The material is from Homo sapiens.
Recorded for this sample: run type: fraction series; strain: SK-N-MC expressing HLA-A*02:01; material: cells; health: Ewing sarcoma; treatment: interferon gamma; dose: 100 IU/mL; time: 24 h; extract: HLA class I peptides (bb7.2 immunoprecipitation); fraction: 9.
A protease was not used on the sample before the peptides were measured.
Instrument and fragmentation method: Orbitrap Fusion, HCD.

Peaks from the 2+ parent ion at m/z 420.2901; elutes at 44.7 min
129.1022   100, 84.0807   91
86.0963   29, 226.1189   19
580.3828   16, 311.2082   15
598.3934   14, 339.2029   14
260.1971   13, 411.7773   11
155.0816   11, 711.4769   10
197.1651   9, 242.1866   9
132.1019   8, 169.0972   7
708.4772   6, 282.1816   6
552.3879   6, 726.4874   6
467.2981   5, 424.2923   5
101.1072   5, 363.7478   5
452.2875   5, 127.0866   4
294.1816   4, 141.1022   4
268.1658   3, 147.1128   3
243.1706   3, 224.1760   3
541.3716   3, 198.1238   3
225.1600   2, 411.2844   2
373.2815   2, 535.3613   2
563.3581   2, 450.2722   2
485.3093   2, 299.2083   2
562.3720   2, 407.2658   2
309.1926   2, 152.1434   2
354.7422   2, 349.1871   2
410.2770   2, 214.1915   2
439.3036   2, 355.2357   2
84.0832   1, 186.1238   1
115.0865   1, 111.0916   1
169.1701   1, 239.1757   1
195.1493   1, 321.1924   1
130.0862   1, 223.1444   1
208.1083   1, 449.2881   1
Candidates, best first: {"KLGPALKI": "favoured, 70%", "KLGPAIKL": "outside chance, 15%", "KLGPALKL": "outside chance, 15%"}
I/L variants: identical fragment masses.
Measured neutral mass: 838.566 Da
Assignments (best match): 132.1019: y1 +I; 260.1971: y2 +K; 373.2815: y3 +L; 541.3716: y5 +PA; 598.3934: y6 +G; 711.4769: y7 +L; 242.1866: b2 +KL; 299.2083: b3 +G; 467.2981: b5 +PA; 580.3828: b6 +L; 708.4772: b7 +K; 354.7422: b7^2; 243.1706: y2-NH3; 224.1760: b2-H2O; 225.1600: b2-NH3; 282.1816: b3-NH3; 449.2881: b5-H2O; 450.2722: b5-NH3; 562.3720: b6-H2O; 563.3581: b6-NH3; 101.1072: a1; 214.1915: a2; 439.3036: a5; 552.3879: a6; 411.2844: p-H2O^2; 411.7773: p-NH3^2; 226.1189: internal-GPA; 268.1658: internal-LGP; 339.2029: internal-LGPA; 410.2770: internal-PALK; 84.0807: imm. K-NH3; 86.0963: imm. L/I